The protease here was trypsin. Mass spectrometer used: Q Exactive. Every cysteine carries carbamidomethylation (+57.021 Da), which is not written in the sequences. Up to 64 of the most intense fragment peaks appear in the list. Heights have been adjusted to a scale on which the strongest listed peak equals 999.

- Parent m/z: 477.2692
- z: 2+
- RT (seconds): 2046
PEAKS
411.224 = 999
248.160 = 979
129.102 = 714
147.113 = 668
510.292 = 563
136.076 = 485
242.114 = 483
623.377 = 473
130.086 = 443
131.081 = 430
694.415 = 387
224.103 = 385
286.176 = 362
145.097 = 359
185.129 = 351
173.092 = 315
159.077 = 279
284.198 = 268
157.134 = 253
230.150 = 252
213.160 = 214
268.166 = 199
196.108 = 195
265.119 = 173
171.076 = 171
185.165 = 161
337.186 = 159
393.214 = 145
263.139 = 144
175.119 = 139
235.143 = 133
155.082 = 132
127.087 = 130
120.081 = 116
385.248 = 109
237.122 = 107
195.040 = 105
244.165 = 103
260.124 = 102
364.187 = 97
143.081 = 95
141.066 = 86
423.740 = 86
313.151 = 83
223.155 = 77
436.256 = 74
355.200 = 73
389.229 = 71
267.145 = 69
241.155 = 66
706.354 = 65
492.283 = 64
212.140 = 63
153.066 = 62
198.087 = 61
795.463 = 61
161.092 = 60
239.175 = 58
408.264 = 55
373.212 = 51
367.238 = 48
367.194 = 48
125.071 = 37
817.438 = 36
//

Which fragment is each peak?
y1+ (147.113); y2+ (248.160); y3+ (411.224); y4+ (510.292); y5+ (623.377); y6+ (694.415); y7+ (795.463); b2+ (159.077); b3+ (260.124); y1-H2O+ (129.102); y1-NH3+ (130.086); y2-H2O+ (230.150); y3-H2O+ (393.214); y4-H2O+ (492.283); y7-H2O++ (389.229); b2-H2O+ (141.066); b3-H2O+ (242.114); b4-H2O+ (313.151); a2+ (131.081); int(TA-CO) (145.097); int(TA-H2O) (155.082); int(AL-CO) (157.134); int(TA) (173.092); int(AL) (185.129); int(LV-CO) (185.165); int(LV) (213.160); int(VY-CO) (235.143); int(YT-CO) (237.122); int(VY) (263.139); int(YT) (265.119); int(TAL-H2O) (268.166); int(ALV) (284.198); int(TAL) (286.176); int(VYT) (364.187); int(STAL) (373.212); int(TALV) (385.248); imm(Y) (136.076)

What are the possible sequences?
{"ASTALVYTK": "99%"}

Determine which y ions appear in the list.
y1, y2, y3, y4, y5, y6 and y7.

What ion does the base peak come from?
For m/z 411.224, the assignment is y3+: the last 3 residues (YTK), charge 1+.

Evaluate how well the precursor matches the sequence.
The error is +0.9 ppm, given a calculated m/z of 477.2687.

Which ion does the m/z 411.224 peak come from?
The peak at m/z 411.224 comes from y3+, that is, the last 3 residues (YTK), charge 1+.